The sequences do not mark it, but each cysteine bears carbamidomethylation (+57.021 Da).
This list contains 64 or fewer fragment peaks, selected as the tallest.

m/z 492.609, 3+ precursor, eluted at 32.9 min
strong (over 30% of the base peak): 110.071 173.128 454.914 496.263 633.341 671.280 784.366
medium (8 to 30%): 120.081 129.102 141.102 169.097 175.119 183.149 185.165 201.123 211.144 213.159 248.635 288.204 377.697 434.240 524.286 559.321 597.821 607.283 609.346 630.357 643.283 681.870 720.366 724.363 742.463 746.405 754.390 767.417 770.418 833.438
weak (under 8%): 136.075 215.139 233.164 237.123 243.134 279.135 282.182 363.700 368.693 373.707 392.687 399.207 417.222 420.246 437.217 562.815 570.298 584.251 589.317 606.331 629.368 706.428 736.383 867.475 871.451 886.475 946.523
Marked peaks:
175.12  y1 +R
399.21  y3 +SH
496.26  y4 +P
248.64  y4²⁺
609.35  y5 +L
746.41  y6 +H
373.71  y6²⁺
833.44  y7 +S
417.22  y7²⁺
946.52  y8 +L
524.29  y9²⁺ +T
597.82  y10²⁺ +F
633.34  y11²⁺ +A
681.87  y12²⁺ +P
454.91  y12³⁺
211.14  b2 +LP
282.18  b3 +A
867.48  b8
434.24  b8²⁺
183.15  a2
141.10  internal PA-CO
169.10  internal PA
173.13  internal LS-CO
201.12  internal LS
215.14  internal TL
110.07  imm(H)
120.08  imm(F)
Possible peptides:
1. LPAFTLSHLPSHR [99%]
Chemical formula: C68H106N20O17; Calculated mass: 1474.8045 Da; Cleavages seen: 11 of 12; Observed mass: 1474.805 Da

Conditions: Sample organism: Scophthalmus maximus. The sample: material: liver lipid droplets; time: 48 hours post-injection; treatment: PBS injection (control). Proteins were proteolysed with trypsin. Acquisition details: instrument Q Exactive HF, fragmentation HCD.